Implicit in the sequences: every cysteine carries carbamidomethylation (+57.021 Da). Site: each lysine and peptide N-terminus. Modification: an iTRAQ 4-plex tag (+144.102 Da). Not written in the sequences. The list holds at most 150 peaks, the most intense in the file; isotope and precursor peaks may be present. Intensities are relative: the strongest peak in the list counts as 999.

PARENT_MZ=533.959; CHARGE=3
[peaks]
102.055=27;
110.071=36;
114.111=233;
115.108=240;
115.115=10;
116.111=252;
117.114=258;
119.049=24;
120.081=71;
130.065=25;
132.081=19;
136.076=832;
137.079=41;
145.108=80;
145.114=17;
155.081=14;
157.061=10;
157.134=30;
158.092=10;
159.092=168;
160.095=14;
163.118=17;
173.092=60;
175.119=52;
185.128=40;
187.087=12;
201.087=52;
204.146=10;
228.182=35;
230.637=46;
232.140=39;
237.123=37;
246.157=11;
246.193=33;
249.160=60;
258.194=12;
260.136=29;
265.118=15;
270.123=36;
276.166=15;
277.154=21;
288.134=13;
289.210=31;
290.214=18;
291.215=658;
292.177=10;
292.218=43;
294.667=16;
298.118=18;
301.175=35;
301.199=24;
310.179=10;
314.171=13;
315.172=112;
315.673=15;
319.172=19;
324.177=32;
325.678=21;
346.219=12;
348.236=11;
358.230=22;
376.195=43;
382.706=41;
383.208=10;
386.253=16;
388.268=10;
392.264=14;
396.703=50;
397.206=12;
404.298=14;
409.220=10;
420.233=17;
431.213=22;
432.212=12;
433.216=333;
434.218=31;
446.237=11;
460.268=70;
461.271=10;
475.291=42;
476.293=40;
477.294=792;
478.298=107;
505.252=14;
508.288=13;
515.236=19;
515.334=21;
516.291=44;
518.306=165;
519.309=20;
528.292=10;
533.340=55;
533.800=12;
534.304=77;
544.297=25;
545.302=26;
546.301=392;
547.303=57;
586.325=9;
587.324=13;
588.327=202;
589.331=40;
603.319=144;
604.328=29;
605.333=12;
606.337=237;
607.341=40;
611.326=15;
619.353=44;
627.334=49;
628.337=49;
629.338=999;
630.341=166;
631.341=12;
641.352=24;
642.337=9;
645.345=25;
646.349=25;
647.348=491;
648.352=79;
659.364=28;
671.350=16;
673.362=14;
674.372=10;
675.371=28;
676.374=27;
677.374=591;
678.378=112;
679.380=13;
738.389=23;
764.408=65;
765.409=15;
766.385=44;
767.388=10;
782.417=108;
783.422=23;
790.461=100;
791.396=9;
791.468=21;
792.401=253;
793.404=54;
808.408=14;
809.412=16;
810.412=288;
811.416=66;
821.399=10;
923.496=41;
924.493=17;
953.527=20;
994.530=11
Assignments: y(1) +K 291.22, y(2) +W 477.29, y(3) +E 606.34, y(4) +A 677.37, y(5) +I 790.46, y(6) +Y 953.53, y(10)(2+) 641.35, b(1) +S 232.14, b(2) +S 319.17, b(3) +G 376.20, b(4) +G 433.22, b(5) +L 546.30, b(6) +T 647.35, b(7) +Y 810.41, b(8) +I 923.50, b(9) +A 994.53, y(2)-NH3 460.27, y(2)-NH3(2+) 230.64, y(3)-H2O 588.33, y(3)-H2O(2+) 294.67, y(4)-H2O 659.36, b(6)-H2O 629.34, b(7)-H2O 792.40, a(1) 204.15, a(5) 518.31, a(6) 619.35, a(7) 782.42, internal IA-CO 157.13, internal AE-CO 173.09, internal IA 185.13, internal AE 201.09, internal TY-CO 237.12, internal YI-CO 249.16, internal TY 265.12, internal YI 277.15, internal IAE 314.17, E immonium 102.06, Y immonium 136.08, W immonium 159.09, cleaved tag 145.11, tag reporter 114.11, tag reporter 115.11, tag reporter 115.12, tag reporter 116.11, tag reporter 117.11, Y immonium 13C 137.08, W immonium 13C 160.10, y(1) 13C 292.22, b(4) 13C 434.22, y(2)-NH3 13C 461.27, y(2) 13C 478.30, a(5) 13C 519.31, b(5) 13C 547.30, y(3)-H2O 13C 589.33, y(3) 13C 607.34, b(6)-H2O 13C 630.34, b(6)-H2O 13C2 631.34, b(6) 13C 648.35, y(4) 13C 678.38, y(4) 13C2 679.38, a(7) 13C 783.42, y(5) 13C 791.47, b(7)-H2O 13C 793.40, b(7) 13C 811.42, b(8) 13C 924.49
Candidates: {"SSGGLTYIAEWK": "99%"}
Molecular formula: C68[13C]6H114N16[15N]2O21
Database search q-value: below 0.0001
Neutral mass: 1598.855 Da
Order taken from the database: none

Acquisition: This sample is of Mus musculus origin. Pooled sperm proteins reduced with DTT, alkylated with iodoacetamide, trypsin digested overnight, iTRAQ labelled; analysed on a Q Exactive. The peptides come from proteins digested with trypsin. Acquisition instrument: Q Exactive.